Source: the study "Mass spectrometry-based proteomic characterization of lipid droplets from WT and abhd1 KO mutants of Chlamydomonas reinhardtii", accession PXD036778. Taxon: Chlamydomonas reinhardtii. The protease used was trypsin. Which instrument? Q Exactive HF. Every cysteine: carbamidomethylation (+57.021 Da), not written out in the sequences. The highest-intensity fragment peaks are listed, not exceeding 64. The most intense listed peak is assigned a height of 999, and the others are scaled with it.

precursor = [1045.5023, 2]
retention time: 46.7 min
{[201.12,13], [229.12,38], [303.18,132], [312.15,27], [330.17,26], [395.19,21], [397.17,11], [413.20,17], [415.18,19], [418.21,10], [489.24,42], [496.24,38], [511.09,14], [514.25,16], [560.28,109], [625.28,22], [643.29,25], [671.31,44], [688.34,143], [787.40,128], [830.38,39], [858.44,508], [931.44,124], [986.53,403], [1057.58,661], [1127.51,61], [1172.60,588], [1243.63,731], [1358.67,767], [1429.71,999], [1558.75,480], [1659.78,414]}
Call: VETTTEADADAKAVQAADAGR (firm)
Modifications: none
Elemental formula: C84H140N26O36
Precursor error: -1.1 ppm
Intensity explained: 97%
Backbone bonds with an ion: 17 of 20
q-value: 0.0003
Precursor neutral mass: 2088.990 Da
Assigned peaks: [(303.18, "y3"), (418.21, "y4"), (489.24, "y5"), (560.28, "y6"), (688.34, "y7"), (787.40, "y8"), (858.44, "y9"), (986.53, "y10"), (1057.58, "y11"), (1172.60, "y12"), (1243.63, "y13"), (1358.67, "y14"), (1429.71, "y15"), (1558.75, "y16"), (1659.78, "y17"), (931.44, "y19++"), (229.12, "b2"), (330.17, "b3"), (671.31, "y7-NH3"), (312.15, "b3-H2O"), (413.20, "b4-H2O"), (514.25, "b5-H2O"), (643.29, "b6-H2O"), (201.12, "a2")]